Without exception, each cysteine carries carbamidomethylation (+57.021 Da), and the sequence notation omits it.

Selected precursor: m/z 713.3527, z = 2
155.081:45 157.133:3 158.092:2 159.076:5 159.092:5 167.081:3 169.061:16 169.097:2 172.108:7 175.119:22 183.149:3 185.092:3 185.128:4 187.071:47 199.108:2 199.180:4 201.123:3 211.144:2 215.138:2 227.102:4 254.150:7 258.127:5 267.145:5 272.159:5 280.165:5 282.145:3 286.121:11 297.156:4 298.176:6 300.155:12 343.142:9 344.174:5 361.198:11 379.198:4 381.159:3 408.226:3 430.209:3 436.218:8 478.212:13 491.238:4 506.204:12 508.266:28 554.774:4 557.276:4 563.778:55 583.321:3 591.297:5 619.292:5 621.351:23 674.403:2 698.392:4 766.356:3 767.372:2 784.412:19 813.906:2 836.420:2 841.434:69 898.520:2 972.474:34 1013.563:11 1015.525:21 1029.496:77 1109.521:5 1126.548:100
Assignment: EGLPGMGYIFWR - firm, 99%
Modified residues: none
Formula: C68H96N16O16S
Monoisotopic mass: 1424.6911 Da
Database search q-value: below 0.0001
Protein's organism: Ruegeria pomeroyi
Fragment ions: 155.08 -> internal PG | 158.09 -> y1-NH3+ | 159.08 -> a2+ | 159.09 -> immonium W | 169.06 -> b2-H2O+ | 175.12 -> y1+ | 183.15 -> internal LP-CO | 187.07 -> b2+ | 211.14 -> internal LP | 272.16 -> a3+ | 282.15 -> b3-H2O+ | 286.12 -> internal PGM | 300.16 -> b3+ | 343.14 -> internal PGMG | 344.17 -> y2-NH3+ | 361.20 -> y2+ | 379.20 -> b4-H2O+ | 436.22 -> b5-H2O+ | 491.24 -> y3-NH3+ | 506.20 -> internal PGMGY | 508.27 -> y3+ | 563.78 -> y9++ | 619.29 -> internal PGMGYI | 621.35 -> y4+ | 784.41 -> y5+ | 841.43 -> y6+ | 972.47 -> y7+ | 1029.50 -> y8+ | 1109.52 -> y9-NH3+ | 1126.55 -> y9+

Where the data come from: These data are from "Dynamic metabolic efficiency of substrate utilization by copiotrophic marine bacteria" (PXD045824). Species listed for the study: Alteromonas macleodii and Ruegeria pomeroyi DSS-3. Recorded for this sample: strain: DSS-3; material: cells; medium: glucose + acetate. The proteins had been digested by trypsin. What were the spectra measured on? Orbitrap Fusion.